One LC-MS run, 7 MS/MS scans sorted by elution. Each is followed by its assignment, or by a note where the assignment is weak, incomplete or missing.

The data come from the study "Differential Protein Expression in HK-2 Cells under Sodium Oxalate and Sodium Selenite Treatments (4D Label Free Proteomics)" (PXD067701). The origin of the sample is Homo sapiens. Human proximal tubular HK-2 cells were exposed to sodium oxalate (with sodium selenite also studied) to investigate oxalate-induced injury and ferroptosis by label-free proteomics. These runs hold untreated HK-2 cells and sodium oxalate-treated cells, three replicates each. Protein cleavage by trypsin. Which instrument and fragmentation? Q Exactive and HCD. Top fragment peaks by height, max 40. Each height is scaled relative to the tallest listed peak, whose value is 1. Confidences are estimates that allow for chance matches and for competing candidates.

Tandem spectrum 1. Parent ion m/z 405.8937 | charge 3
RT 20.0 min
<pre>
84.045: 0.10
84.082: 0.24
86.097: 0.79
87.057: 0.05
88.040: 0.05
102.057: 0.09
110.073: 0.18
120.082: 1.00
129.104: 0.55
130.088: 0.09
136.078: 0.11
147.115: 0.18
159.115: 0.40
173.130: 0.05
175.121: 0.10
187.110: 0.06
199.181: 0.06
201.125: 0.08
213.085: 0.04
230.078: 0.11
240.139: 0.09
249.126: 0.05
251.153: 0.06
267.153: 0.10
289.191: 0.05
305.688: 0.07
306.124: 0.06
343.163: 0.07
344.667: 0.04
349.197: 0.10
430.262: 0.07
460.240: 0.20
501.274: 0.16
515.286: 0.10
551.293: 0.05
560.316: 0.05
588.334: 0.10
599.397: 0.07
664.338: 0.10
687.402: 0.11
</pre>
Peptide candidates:
* SVNDIVKPGMR	favoured
Interpreted peaks: {"immonium K-NH3": 84.08, "immonium L/I": 86.10, "immonium N": 87.06, "immonium D": 88.04, "a2": 159.12, "y1": 175.12, "b2": 187.11, "NDI internal": 343.16, "y4": 460.24, "y9 2+": 515.29, "y5": 588.33, "y6": 687.40}

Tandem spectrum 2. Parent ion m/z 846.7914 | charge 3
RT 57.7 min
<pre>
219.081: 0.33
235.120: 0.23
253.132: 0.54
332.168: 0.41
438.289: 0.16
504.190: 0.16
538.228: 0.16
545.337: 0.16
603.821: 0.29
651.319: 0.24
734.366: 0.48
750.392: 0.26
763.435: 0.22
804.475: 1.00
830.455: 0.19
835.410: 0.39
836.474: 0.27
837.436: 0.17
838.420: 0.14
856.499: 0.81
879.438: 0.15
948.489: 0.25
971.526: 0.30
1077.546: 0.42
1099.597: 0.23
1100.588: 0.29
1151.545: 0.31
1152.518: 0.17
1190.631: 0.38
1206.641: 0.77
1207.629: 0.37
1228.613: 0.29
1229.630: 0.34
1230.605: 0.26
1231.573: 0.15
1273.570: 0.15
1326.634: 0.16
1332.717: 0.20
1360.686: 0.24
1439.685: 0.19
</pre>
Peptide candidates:
* RAPLPPMPASQSVPQDLAHIQER	uncertain
Interpreted peaks: {"b4": 438.29, "y10 2+": 603.82, "b7": 763.44, "y16-H2O 2+": 879.44, "y10": 1206.64, "b13": 1332.72}

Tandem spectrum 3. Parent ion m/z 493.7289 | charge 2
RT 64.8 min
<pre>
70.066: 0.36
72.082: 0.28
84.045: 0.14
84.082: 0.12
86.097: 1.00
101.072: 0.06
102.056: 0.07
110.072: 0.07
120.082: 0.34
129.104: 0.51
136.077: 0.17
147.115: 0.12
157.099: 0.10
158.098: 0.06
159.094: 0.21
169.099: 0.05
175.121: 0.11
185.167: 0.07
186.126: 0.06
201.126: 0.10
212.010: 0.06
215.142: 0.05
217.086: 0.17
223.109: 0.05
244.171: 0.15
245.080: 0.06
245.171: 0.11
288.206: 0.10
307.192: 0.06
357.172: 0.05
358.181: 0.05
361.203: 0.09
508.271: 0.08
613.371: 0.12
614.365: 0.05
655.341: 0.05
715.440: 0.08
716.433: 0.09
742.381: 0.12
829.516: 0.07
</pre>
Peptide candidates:
* DESFWFR	uncertain
Interpreted peaks: {"immonium E-H2O": 84.05, "immonium E": 102.06, "immonium F": 120.08, "immonium W": 159.09, "y1": 175.12, "a2": 217.09, "b2": 245.08, "y3": 508.27, "y4": 655.34, "y5": 742.38}

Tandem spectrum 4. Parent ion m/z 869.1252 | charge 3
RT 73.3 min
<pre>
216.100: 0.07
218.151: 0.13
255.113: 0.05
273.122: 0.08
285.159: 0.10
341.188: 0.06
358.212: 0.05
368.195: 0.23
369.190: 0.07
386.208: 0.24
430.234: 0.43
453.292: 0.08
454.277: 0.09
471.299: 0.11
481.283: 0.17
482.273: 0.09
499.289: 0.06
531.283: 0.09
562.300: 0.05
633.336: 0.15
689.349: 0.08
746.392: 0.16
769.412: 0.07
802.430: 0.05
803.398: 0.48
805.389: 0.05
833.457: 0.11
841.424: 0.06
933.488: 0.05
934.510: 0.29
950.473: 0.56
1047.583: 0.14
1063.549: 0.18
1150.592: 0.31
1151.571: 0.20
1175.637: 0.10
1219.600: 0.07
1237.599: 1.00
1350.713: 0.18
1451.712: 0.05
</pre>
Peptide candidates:
* AAEHTIFASNTSSLQITSIANATTR	probable
Interpreted peaks: {"ASN-H2O internal": 255.11, "ASN internal": 273.12, "SIAN internal": 386.21, "y4-H2O": 430.23, "y5": 562.30, "y6": 633.34, "y8": 833.46, "b8": 841.42, "y9": 934.51, "y10": 1047.58, "y11": 1175.64}

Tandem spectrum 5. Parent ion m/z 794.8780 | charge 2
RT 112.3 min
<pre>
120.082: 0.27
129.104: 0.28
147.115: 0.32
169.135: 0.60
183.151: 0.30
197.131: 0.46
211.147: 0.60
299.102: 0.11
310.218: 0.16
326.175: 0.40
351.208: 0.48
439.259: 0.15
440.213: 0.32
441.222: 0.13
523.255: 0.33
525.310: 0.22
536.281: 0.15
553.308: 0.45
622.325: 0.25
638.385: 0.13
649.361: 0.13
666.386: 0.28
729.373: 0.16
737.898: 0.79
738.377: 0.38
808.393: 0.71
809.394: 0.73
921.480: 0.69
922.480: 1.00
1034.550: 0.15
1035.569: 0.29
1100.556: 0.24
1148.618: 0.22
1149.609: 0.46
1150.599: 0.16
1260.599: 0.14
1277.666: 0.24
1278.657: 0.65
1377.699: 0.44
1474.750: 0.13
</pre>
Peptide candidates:
* DNC[+57.0215]VTYFLQC[+57.0215]LR	uncertain
* RFMDRC[+57.0215]MPEAFK as its M+1 isotope	outside chance
More than one sequence is compatible with the scan.
Interpreted peaks (top candidate): {"immonium F": 120.08, "y8": 1100.56}

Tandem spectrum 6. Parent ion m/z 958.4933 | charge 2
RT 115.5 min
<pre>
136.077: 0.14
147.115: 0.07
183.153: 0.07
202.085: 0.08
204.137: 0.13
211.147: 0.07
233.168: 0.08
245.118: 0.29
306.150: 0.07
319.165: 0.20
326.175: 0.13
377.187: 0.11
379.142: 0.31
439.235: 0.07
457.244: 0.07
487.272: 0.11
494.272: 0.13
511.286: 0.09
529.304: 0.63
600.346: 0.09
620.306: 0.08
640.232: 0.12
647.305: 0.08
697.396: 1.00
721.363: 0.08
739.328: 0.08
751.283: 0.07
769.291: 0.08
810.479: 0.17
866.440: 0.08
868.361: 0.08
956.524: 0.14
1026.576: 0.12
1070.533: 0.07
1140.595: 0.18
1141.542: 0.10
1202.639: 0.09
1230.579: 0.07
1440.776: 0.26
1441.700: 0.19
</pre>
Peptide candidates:
* VSAFAPIC[+57.0215]NPVLC[+57.0215]PWGK	probable
Interpreted peaks: {"y1": 147.12, "y2": 204.14, "y4": 487.27, "y5": 647.31, "y10": 1230.58}

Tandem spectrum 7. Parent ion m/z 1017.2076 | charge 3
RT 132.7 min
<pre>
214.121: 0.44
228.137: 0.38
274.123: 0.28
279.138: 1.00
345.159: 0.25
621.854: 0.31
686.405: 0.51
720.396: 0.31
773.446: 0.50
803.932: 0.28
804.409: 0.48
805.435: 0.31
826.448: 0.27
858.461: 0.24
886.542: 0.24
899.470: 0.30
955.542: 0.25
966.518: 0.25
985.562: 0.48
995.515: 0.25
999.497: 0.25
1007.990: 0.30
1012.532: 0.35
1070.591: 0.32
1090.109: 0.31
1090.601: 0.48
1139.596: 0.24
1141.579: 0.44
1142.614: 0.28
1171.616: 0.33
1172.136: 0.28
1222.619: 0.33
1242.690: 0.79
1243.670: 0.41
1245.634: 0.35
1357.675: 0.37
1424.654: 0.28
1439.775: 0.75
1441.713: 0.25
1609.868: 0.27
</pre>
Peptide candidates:
* NVMMETYGNVVSLGLPGSKPDIISQLER as its M+2 isotope	favoured
* NVMMETYGN[+0.9840]VVSLGLPGSKPDIISQLER as its M+1 isotope	outside chance
Either deamidation, or the instrument picked a heavier isotope.
Interpreted peaks (top candidate): {"b2": 214.12, "b3": 345.16, "y13 2+": 720.40, "y15 2+": 805.44, "y9": 1070.59, "y21 2+": 1090.11, "y21 2+ isotope": 1090.60, "y22 2+": 1171.62, "y13": 1439.78, "y15": 1609.87}